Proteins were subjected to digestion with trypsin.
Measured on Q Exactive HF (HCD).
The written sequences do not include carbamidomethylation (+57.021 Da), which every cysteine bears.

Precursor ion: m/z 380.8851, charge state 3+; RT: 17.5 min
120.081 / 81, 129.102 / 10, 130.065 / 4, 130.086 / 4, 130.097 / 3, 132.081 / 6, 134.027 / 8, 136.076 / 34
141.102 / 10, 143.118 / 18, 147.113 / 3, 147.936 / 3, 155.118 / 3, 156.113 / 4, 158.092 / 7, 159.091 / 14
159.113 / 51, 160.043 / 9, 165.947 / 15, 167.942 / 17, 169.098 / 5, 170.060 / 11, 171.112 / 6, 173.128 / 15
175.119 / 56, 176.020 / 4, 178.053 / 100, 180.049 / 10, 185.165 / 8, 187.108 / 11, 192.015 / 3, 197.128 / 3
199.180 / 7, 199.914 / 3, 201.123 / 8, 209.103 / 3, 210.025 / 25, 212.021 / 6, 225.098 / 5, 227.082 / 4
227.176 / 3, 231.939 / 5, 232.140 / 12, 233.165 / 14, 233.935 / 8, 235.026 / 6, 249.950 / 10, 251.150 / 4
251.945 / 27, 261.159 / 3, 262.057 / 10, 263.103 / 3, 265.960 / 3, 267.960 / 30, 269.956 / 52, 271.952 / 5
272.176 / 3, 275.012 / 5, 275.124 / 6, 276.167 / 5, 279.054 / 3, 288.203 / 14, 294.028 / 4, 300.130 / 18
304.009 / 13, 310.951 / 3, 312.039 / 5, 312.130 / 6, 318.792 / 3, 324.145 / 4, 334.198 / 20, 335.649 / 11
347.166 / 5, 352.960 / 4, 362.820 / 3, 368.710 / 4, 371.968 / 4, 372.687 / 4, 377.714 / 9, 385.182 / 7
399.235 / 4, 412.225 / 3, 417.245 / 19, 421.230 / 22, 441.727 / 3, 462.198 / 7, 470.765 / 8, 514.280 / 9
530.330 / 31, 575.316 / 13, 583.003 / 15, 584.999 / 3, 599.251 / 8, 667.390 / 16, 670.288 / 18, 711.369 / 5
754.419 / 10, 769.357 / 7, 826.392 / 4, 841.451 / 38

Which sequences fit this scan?
  LSVSSHILER | 0.98

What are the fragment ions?
158.092: y1-17; 173.128: a2; 175.119: y1; 201.123: b2; 312.130: internal SSH; 334.198: y5^2; 368.710: y6-18^2; 377.714: y6^2; 399.235: y3-18; 412.225: y7-18^2; 417.245: y3; 421.230: y7^2; 470.765: y8^2; 514.280: y9^2; 530.330: y4; 667.390: y5; 754.419: y6; 841.451: y7
Likely co-fragmented peptide: FLIVAHDDGR [z=3] - 232.140: y2; 261.159: b2; 347.166: y3; 599.251: y5; 670.288: y6; 769.357: y7